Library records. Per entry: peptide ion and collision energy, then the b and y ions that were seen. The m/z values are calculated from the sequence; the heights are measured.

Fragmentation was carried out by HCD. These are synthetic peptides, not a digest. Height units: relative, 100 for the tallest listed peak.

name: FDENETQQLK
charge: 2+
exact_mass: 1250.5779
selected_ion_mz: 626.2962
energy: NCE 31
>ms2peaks
147.1128=100 [y1]
263.1026=96 [b2]
989.4898=89 [y8]
617.3617=74 [y5]
1104.5167=61 [y9]
860.4472=60 [y7]
746.4043=58 [y6]
388.2554=37 [y3]
260.1969=28 [y2]
392.1452=19 [b3]

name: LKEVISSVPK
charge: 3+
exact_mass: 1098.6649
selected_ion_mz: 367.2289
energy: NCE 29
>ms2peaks
244.1656=100 [y2]
517.2980=26 [y5]
147.1128=23 [y1]
470.2973=18 [b4]
430.2660=11 [y4]
242.1863=11 [b2]
371.2289=9 [b3]
343.2340=8 [y3]
259.1526=3 [y5(2+)]
493.7977=2 [y9(2+)]
583.3813=2 [b5]

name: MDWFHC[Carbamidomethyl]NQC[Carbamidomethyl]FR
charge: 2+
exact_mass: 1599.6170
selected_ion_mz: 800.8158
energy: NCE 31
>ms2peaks
884.3502=100 [y6]
1021.4091=88 [y7]
511.2082=76 [y7(2+)]
677.7820=33 [y9(2+)]
1168.4775=29 [y8]
724.3195=28 [y5]
433.1540=28 [b3]
584.7424=26 [y8(2+)]
735.2955=17 [y10(2+)]
175.1190=13 [y1]
247.0747=11 [b2]
610.2766=11 [y4]
482.2180=9 [y3]
717.2814=9 [b5]
322.1874=5 [y2]
580.2224=4 [b4]
877.3120=3 [b6]
1119.4135=3 [b8]
1354.5568=2 [y9]

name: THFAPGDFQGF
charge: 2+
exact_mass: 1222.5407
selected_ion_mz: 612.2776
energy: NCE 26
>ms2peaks
726.3206=100 [b7]
223.1077=74 [y2]
457.2194=73 [b4]
1001.4476=62 [b9]
873.3890=58 [b8]
166.0863=49 [y1]
767.3359=41 [y7]
529.7382=33 [b10(2+)]
386.1823=27 [b3]
437.1981=26 [b8(2+)]
239.1139=21 [b2]
1058.4690=19 [b10]
351.1663=13 [y3]
363.6639=12 [b7(2+)]
501.2274=11 [b9(2+)]
611.2936=7 [b6]
498.2347=5 [y4]
838.3730=3 [y8]
554.2722=2 [b5]
985.4414=2 [y9]
670.2831=1 [y6]